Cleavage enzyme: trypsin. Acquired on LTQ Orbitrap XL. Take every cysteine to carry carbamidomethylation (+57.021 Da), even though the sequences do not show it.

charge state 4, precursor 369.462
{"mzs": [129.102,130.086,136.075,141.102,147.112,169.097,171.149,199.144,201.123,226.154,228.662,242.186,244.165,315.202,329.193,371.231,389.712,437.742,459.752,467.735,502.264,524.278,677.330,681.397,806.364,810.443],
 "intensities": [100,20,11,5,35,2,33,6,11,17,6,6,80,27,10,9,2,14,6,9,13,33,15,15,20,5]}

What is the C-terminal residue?
Lysine [K].

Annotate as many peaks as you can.
y1	147.11
y2	244.17
y3	315.20
b2	242.19
b3	371.23
b7 2+	459.75
b8 2+	524.28
y1-H2O	129.10
y1-NH3	130.09
y2-H2O	226.15
y7-H2O	810.44
internal AP-CO	141.10
internal AP	169.10
immonium Y	136.08

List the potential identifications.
{"LKEIYRN(+0.98)EIAPK": "highly likely"}

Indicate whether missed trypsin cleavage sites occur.
The chain stayed uncut after K2 and R6, which makes 2.